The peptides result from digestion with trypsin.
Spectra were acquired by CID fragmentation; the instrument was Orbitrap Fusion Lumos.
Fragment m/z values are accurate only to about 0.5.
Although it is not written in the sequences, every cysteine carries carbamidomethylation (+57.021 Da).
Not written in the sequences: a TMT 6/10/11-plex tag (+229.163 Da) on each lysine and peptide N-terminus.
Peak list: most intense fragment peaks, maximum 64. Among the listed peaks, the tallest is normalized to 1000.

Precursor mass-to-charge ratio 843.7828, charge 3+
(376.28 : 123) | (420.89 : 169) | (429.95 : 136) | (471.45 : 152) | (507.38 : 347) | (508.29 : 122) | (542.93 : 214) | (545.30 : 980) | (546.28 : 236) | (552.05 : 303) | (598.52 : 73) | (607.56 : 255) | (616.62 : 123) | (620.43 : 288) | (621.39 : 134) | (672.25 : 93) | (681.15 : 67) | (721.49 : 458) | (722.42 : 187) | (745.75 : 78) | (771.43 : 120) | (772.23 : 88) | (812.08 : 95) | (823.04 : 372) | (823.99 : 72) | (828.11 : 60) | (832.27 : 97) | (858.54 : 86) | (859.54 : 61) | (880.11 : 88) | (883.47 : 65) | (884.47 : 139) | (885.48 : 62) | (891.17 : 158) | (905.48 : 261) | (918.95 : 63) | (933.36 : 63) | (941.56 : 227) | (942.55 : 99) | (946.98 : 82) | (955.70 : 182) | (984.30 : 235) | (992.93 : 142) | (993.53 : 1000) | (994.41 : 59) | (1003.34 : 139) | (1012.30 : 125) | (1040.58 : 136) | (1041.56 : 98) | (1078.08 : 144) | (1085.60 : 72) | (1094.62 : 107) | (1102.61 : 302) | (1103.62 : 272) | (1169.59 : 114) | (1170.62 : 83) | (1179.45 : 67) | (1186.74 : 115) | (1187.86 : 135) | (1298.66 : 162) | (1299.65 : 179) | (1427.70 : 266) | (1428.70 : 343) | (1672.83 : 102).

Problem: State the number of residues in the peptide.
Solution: Peptide length = 18 residues.

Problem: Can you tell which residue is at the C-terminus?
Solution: Lysine, K.

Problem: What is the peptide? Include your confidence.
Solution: LSDPELGVEEEPFHTIMK
Confidence in the match: 0.99
Runners-up: nothing close

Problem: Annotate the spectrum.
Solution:
  376.28 y1
  429.95 y5^2+
  471.45 b7^2+
  507.38 y2
  508.29 y2 isotope
  545.30 b3
  546.28 b3 isotope
  552.05 y7^2+
  616.62 y8^2+
  620.43 y3
  621.39 y3 isotope
  681.15 y9^2+
  721.49 y4
  722.42 y4 isotope
  745.75 y10^2+
  771.43 b5
  858.54 y5
  880.11 y13^2+
  884.47 b6
  885.48 b6 isotope
  941.56 b7
  942.55 b7 isotope
  955.70 b15^2+
  992.93 y15^2+
  1012.30 b16^2+
  1040.58 b8
  1041.56 b8 isotope
  1102.61 y7
  1169.59 b9
  1170.62 b9 isotope
  1298.66 b10
  1427.70 b11

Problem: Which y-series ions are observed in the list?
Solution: y1, y2, y3, y4, y5, y7, y8, y9, y10, y13 and y15.

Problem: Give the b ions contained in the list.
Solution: b3, b5, b6, b7, b8, b9, b10, b11, b15 and b16.